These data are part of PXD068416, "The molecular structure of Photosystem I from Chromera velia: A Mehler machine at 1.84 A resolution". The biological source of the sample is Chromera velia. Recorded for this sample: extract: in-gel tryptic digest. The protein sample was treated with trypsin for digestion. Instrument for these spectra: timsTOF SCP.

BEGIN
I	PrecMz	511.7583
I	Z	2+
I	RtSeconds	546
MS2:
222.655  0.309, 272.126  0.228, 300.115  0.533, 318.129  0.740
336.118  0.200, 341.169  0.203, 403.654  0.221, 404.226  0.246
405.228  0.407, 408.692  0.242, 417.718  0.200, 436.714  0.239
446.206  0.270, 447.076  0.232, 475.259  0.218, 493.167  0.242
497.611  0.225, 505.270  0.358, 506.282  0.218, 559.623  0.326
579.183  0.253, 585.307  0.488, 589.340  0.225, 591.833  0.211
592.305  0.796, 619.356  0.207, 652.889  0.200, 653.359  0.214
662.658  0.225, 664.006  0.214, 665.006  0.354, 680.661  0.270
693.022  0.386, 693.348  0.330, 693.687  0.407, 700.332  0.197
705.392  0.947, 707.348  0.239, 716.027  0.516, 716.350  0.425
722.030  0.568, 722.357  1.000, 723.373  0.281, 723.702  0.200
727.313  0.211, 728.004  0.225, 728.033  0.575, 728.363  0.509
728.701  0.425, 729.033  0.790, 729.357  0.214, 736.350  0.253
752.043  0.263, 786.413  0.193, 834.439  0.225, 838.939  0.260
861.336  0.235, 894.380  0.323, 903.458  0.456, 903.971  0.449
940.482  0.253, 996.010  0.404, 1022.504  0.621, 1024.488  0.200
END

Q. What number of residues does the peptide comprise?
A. A total of 9 residues.

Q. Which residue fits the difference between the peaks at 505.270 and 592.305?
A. The peaks are 87.035 apart, matching serine (S) with residue mass 87.032.

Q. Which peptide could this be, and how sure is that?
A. TSELSTTQR
Estimated probability: 99%
Not ruled out: none

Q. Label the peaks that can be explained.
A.
300.115	b_3-H2O
318.129	b_3
404.226	y_3
417.718	y_7^2
505.270	y_4
592.305	y_5
705.392	y_6
834.439	y_7
903.458	y_8-H2O

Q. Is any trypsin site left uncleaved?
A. Missed cleavages: none.

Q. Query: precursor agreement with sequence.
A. Calculated m/z: 511.7593; error: -1.9 ppm.